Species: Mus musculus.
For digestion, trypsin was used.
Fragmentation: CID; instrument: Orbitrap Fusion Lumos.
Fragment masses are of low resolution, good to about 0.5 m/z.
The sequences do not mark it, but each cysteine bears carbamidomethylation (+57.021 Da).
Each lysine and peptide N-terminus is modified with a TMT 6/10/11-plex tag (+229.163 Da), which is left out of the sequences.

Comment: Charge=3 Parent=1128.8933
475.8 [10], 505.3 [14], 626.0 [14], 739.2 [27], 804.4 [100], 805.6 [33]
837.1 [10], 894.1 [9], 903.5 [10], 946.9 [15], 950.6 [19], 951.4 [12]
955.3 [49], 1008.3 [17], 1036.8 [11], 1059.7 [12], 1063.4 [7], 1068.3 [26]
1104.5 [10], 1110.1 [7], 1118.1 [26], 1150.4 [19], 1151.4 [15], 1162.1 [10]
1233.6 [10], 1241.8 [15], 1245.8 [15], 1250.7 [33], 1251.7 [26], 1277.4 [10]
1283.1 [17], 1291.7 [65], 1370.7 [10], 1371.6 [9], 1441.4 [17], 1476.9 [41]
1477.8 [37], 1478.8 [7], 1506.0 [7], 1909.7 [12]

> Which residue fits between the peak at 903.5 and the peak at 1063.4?
Subtraction gives 159.9, which matches the residue mass of cysteine (C) with carbamidomethylation (160.0).

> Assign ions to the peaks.
475.8 -> b4++, 505.3 -> y2, 626.0 -> b7++, 739.2 -> b9++, 804.4 -> y5, 837.1 -> b11++, 894.1 -> b12++, 903.5 -> y6, 950.6 -> b4, 951.4 -> b4 iso1, 955.3 -> y15++, 1008.3 -> b14++, 1036.8 -> b15++, 1063.4 -> y7, 1068.3 -> y17++, 1118.1 -> b16++, 1150.4 -> y8, 1151.4 -> y8 iso1, 1233.6 -> b7-NH3, 1241.8 -> b18++, 1250.7 -> b7, 1251.7 -> b7 iso1, 1370.7 -> y10, 1371.6 -> y10 iso1, 1476.9 -> b9, 1477.8 -> b9 iso1

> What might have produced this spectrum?
KFTDEGNPEPVNNNGYSCVPSDEK
Match confidence: high, 99%

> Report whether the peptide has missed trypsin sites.
Missed sites: 1, after K1.